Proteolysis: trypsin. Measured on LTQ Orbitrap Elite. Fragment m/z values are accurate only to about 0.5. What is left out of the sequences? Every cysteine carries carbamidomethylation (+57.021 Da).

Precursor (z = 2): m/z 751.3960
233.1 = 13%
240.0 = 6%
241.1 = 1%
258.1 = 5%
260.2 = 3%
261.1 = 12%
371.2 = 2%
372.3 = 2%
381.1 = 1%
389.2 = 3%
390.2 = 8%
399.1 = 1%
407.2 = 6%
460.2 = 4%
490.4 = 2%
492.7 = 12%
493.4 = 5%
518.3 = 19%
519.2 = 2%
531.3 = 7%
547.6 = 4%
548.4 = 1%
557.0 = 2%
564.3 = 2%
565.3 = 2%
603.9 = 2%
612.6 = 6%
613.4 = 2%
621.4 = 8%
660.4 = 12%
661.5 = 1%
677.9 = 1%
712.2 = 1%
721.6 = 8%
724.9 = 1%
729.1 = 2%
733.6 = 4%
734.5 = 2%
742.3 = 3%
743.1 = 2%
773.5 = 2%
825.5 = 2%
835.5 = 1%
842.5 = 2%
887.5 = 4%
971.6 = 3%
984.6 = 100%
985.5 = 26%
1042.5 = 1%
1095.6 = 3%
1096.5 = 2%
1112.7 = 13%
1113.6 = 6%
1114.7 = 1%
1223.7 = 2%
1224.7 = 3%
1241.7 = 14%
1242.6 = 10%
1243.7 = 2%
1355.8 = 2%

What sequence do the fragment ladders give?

The precursor is at m/z 751.3960, its charge is 2+, and its neutral mass is 1500.777 Da.

y series read C-terminus first; origin at water plus a proton (19.018):
y2 260.2: +241.2 = a gap that may be K/Q + L/I (this step gives no order)
y3 389.2: +129.0 = E
y4 460.2: +71.0 = A
y5 531.3: +71.1 = A
y6 660.4: +129.1 = E
y7 773.5: +113.1 = L/I
y8 887.5: +114.0 = N
y9 984.6: +97.1 = P
y10 1112.7: +128.1 = K/Q
y11 1241.7: +129.0 = E
Gap from the last y ion to MH+: 260.1 = a gap that may be E + M, or F + L/I, or L/I + M(+15.99), or P + Y (this step gives no order)

In the b series, reading runs from the N-terminus and begins at a proton (1.007):
b2 261.1: +260.1 = a gap that may be E + M, or F + L/I, or L/I + M(+15.99), or P + Y (this step gives no order)
b3 390.2: +129.1 = E
b4 518.3: +128.1 = K/Q
b(n) 971.6: +453.3 = unidentified residues
b(n) 1042.5: +70.9 = A
b(n) 1113.6: +71.1 = A
b(n) 1242.6: +129.0 = E
Last b -> MH+ - H2O (whole peptide): 241.2 = a gap that may be K/Q + L/I (this step gives no order)

What the steps support is <gap 260.1>E(K/Q)PNLEAAE<gap 241.2>; they leave the rest open. Each L may be isoleucine.

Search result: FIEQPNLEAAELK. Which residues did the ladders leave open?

260.1 Da is FI, whose residues add up to 260.152.
241.2 Da is LK, whose residues add up to 241.179.
The whole peptide comes to 1500.782 Da, against 1500.777 measured.

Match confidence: 0.99
Fragment matches: 233.1 a2, 260.2 y2, 261.1 b2, 371.2 y3-H2O, 389.2 y3, 390.2 b3, 460.2 y4, 492.7 y9 2+, 518.3 b4, 519.2 b4 13C, 531.3 y5, 621.4 y11 2+, 660.4 y6, 661.5 y6 13C, 773.5 y7, 887.5 y8, 971.6 b8, 984.6 y9, 985.5 y9 13C, 1042.5 b9, 1112.7 y10, 1113.6 b10, 1114.7 b10 13C, 1241.7 y11, 1242.6 b11, 1243.7 b11 13C